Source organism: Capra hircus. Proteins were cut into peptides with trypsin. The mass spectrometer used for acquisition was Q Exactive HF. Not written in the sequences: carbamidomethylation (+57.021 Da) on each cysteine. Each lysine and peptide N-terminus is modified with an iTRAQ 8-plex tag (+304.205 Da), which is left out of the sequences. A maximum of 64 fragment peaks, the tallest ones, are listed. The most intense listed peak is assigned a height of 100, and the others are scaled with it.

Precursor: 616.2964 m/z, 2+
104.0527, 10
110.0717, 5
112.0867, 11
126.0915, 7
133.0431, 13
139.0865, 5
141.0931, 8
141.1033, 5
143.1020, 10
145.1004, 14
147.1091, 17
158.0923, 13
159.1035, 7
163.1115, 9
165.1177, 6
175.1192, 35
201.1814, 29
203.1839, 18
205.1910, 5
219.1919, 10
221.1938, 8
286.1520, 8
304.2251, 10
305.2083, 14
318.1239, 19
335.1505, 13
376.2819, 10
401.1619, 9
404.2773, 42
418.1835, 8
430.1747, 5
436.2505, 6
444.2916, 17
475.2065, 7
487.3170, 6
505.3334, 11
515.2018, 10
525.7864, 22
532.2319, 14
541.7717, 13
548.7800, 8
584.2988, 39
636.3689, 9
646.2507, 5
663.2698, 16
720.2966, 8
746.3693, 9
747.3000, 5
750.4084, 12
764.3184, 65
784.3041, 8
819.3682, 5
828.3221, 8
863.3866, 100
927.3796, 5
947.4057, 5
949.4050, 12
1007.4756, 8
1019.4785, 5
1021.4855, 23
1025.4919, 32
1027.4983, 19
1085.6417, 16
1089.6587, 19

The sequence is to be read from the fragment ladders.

In neutral form, the 2+ precursor at m/z 616.2964 has a mass of 1230.578 Da.

Start at 19.018 (water plus a proton) and follow the y series from the C-terminus:
y1 175.1192: +156.1014 = R
y2 335.1505: +160.0313 = C(+57.02)
y(n) 828.3221: +493.1716 = a gap (residues unknown)
From: last y ion; to: whole peptide (MH+); difference: 403.26 = V with the terminal +304.21

Starting from a proton (1.007), the b series reads from the N-terminus:
b1 404.2773: +403.2700 = V with the terminal +304.21
b2 505.3334: +101.0561 = T
b3 636.3689: +131.0355 = M
b4 750.4084: +114.0395 = N
Subtracting water and the last b ion from MH+: 463.17 = a gap (residues unknown)

Given the precursor mass, the b ion at 750.4084 and the y ion at 335.1505 break bonds that are 147.03 apart: M(+15.99)

Match = VTMNM[+15.9949]CR, mass (calc.) = 1230.583 Da.

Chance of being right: 98%
Explained peaks: y1+ at 175.1192, y2+ at 335.1505, y6+ at 828.3221, b1+ at 404.2773, b2+ at 505.3334, b3+ at 636.3689, b4+ at 750.4084, y1-NH3+ at 158.0923, y2-NH3+ at 318.1239, y4-CH4SO+ at 532.2319, y5-CH4SO+ at 663.2698, y6-CH4SO+ at 764.3184, b2-H2O+ at 487.3170, a1+ at 376.2819, precursor-CH4SO++ at 584.2988, immonium M at 104.0527, immonium R-NH3 at 112.0867, immonium C(cam) at 133.0431